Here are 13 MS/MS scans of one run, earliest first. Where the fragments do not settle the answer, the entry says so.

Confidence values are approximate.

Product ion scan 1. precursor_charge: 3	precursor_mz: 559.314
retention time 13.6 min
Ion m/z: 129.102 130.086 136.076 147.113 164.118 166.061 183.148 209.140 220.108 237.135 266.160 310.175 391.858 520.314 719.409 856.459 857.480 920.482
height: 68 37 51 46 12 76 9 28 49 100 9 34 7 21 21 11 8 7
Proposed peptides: {"VHKVGDAIHGAAPIYK": "90%"}
Explained intensity: 70%
Fragment assignments:
- 129.102: y1-H2O
- 130.086: y1-NH3
- 136.076: Imm-Y
- 147.113: y1
- 209.140: a2
- 237.135: b2
- 266.160: internal HK
- 310.175: y2
- 520.314: y4
- 719.409: y7

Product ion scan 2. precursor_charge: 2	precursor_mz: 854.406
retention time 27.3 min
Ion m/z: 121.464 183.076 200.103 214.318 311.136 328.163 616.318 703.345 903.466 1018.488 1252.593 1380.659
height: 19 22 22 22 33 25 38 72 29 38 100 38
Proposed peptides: {"QAQQSFDSLSGGQQAR": "90%"}
Explained intensity: 91%
Fragment assignments:
- 183.076: b2-NH3
- 200.103: b2
- 311.136: b3-NH3
- 328.163: b3
- 616.318: y6
- 703.345: y7
- 903.466: y9
- 1018.488: y10
- 1252.593: y12
- 1380.659: y13

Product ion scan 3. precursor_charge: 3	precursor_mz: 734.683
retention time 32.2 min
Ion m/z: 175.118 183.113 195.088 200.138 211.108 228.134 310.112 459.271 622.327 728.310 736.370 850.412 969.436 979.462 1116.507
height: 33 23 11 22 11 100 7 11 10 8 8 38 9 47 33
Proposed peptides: {"LNLSHGDYSVHENNYANVR": "90%"}
Explained intensity: 92%
Fragment assignments:
- 175.118: y1
- 195.088: internal HG
- 200.138: a2
- 211.108: b2-NH3
- 228.134: b2
- 310.112: internal HGD
- 459.271: y4
- 622.327: b6
- 736.370: y6
- 850.412: y7
- 969.436: b9-H2O
- 979.462: y8
- 1116.507: y9

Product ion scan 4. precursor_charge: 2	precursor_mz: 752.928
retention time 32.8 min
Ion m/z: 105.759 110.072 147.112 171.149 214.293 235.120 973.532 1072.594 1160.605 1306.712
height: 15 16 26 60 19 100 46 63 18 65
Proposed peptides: {"VVPHVDLEREALK": "90%"}
Explained intensity: 88%
Fragment assignments:
- 110.072: Imm-H
- 147.112: y1
- 171.149: a2
- 235.120: internal PH
- 973.532: y8
- 1072.594: y9
- 1306.712: y11

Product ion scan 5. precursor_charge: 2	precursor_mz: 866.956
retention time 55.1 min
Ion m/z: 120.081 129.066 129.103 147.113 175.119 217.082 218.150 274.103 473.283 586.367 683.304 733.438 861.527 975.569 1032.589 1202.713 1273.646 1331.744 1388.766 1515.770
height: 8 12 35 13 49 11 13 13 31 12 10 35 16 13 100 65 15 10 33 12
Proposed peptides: {"GASEGEGLGNKFLANIR": "99%"}
Explained intensity: 83%
Fragment assignments:
- 120.081: Imm-F
- 129.066: b2
- 175.119: y1
- 217.082: internal SE
- 274.103: internal SEG
- 473.283: y4
- 586.367: y5
- 683.304: b8-H2O
- 733.438: y6
- 861.527: y7
- 975.569: y8
- 1032.589: y9
- 1202.713: y11
- 1331.744: y12
- 1388.766: y13

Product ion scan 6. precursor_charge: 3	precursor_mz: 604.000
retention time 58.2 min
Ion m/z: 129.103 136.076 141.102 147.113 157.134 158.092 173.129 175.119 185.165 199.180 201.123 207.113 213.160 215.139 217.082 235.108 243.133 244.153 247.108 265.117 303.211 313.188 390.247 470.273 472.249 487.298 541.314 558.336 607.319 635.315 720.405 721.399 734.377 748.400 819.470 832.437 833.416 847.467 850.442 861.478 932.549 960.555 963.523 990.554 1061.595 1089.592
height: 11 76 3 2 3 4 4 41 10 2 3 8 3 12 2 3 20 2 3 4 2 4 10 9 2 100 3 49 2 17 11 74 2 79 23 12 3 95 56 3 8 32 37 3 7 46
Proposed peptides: {"SIRDYLVLEYAPSKR": "99%"}
Explained intensity: 95%
Fragment assignments:
- 136.076: Imm-Y
- 158.092: y1-NH3
- 173.129: a2
- 175.119: y1
- 185.165: internal LV-CO
- 201.123: b2
- 207.113: internal YA-CO
- 213.160: internal LV
- 215.139: internal LE-CO
- 235.108: internal YA
- 243.133: internal LE
- 244.153: y4^2
- 303.211: y2
- 313.188: internal PSK
- 390.247: y3
- 470.273: y4-NH3
- 472.249: b4
- 487.298: y4
- 541.314: y5-NH3
- 558.336: y5
- 607.319: a5
- 635.315: b5
- 720.405: a6
- 721.399: y6
- 748.400: b6
- 819.470: a7
- 832.437: y7-H2O
- 833.416: y7-NH3
- 847.467: b7
- 850.442: y7
- 960.555: b8
- 963.523: y8
- 1061.595: a9
- 1089.592: b9

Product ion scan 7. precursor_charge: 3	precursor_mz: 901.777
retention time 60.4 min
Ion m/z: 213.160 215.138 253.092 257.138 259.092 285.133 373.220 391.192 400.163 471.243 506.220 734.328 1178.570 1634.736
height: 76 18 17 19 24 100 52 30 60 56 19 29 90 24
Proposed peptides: {"VIEEIGKYHPTEEPSFIEVDSER": "90%"}
Explained intensity: 57%
Fragment assignments:
- 213.160: b2
- 259.092: internal EE
- 391.192: y3
- 471.243: b4
- 506.220: y4
- 734.328: y6
- 1178.570: y10
- 1634.736: y14

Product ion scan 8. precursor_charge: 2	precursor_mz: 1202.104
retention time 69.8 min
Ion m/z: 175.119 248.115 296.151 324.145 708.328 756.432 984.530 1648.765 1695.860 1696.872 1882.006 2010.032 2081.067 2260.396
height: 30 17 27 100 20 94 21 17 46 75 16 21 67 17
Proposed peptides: {"HWAGANAPSNWQVEVPGGTLGVR": "60%"}
Fragment assignments:
- 175.119: y1
- 296.151: a2
- 324.145: b2
- 708.328: b7
- 756.432: y8
- 984.530: y10
- 1695.860: y16
- 1696.872: y16 iso1

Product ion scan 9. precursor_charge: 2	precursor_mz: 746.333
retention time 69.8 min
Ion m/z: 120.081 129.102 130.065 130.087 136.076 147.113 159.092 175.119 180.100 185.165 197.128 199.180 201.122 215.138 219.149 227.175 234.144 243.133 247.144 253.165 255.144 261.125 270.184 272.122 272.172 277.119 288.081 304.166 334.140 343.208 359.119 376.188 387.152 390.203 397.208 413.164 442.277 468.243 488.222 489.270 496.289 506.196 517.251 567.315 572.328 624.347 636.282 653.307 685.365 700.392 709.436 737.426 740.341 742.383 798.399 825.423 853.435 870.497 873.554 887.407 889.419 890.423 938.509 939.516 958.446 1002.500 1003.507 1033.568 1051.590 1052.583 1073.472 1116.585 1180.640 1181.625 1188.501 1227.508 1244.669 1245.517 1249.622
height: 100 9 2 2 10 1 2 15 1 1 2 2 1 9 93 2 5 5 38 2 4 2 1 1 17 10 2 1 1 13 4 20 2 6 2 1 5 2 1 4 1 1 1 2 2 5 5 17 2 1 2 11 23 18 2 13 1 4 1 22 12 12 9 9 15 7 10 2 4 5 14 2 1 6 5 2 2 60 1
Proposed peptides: {"FVGDDAFSPYSMR": "99%"}
Explained intensity: 61%
Fragment assignments:
- 120.081: Imm-F
- 136.076: Imm-Y
- 175.119: y1
- 219.149: a2
- 247.144: b2
- 261.125: internal PY
- 272.122: internal VGD
- 288.081: internal GDD
- 304.166: b3
- 334.140: internal DAF
- 359.119: internal GDDA
- 387.152: internal VGDD
- 636.282: y5-NH3
- 653.307: y5
- 740.341: y6
- 887.407: y7
- 958.446: y8
- 1073.472: y9
- 1188.501: y10
- 1227.508: y11-H2O
- 1245.517: y11

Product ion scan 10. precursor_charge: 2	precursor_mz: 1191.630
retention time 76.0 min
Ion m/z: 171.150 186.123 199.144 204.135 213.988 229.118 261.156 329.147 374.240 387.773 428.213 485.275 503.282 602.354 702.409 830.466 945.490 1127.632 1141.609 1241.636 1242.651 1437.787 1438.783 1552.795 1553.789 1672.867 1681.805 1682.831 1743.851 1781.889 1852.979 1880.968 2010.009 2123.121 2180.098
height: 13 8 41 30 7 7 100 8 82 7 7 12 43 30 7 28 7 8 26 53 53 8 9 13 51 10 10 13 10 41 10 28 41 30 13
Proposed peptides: {"VVVNDLAGTTRDPVDEVVELGGK": "90%"}
Explained intensity: 61%
Fragment assignments:
- 171.150: a2
- 186.123: y2-H2O
- 199.144: b2
- 204.135: y2
- 229.118: internal DL
- 261.156: y3
- 329.147: internal VND
- 374.240: y4
- 428.213: internal VVND
- 485.275: y5-H2O
- 503.282: y5
- 602.354: y6
- 830.466: y8
- 945.490: y9
- 1141.609: y11
- 1241.636: b12
- 1437.787: b14
- 1438.783: b14 iso1
- 1552.795: b15

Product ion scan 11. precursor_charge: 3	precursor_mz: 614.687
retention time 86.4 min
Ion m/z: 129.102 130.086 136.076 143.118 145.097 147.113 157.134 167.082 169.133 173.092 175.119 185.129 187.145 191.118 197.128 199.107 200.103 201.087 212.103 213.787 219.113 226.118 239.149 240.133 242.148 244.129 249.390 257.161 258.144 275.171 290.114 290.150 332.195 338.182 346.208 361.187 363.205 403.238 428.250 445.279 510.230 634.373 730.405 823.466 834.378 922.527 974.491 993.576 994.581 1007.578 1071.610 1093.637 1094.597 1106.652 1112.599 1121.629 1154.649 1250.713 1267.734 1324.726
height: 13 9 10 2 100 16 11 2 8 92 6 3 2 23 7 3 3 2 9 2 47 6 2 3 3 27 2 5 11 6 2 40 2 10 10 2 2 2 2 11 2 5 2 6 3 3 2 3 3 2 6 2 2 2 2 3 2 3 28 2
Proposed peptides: {"TAAFALPVLERLDVAQK": "99%"}
Explained intensity: 83%
Fragment assignments:
- 129.102: y1-H2O
- 130.086: y1-NH3
- 145.097: a2
- 147.113: y1
- 157.134: internal AL-CO
- 169.133: internal PV-CO
- 173.092: b2
- 185.129: internal AL
- 191.118: internal AF-CO
- 197.128: internal PV
- 200.103: internal AQ
- 219.113: internal AF
- 226.118: b3-H2O
- 244.129: b3
- 257.161: y2-H2O
- 258.144: y2-NH3
- 275.171: y2
- 290.150: internal AAF
- 332.195: internal FAL
- 346.208: y3
- 361.187: internal AAFA
- 428.250: y4-NH3
- 445.279: y4
- 634.373: y11^2
- 1071.610: y9
- 1250.713: y11-NH3
- 1267.734: y11

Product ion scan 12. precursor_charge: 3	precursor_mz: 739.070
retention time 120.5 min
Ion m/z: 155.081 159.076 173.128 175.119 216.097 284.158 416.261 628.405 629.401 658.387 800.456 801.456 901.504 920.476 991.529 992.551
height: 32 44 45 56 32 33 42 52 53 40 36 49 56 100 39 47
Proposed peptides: {"LPGVTVNEISLTAFDLEGALR": "90%"}
Explained intensity: 36%
Fragment assignments:
- 155.081: internal PG
- 175.119: y1
- 416.261: y4
- 658.387: y6
- 920.476: y8

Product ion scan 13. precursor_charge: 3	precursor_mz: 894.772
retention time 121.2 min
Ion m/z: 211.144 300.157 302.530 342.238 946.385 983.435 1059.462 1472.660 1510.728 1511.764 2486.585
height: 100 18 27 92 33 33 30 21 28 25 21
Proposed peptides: {"GRDDGWMAGLLPSDDRTPVDWPIL": "60%"}
Fragment assignments:
- 211.144: internal LP
- 342.238: y3
- 946.385: b9
- 1059.462: b10
- 1510.728: y13

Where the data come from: The biological source of the sample is Microbacterium sp. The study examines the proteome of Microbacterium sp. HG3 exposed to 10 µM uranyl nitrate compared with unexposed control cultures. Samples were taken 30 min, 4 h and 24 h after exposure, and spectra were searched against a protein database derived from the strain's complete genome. Recorded for this sample: strain: HG3. Enzyme: trypsin. Measured on Q Exactive HF.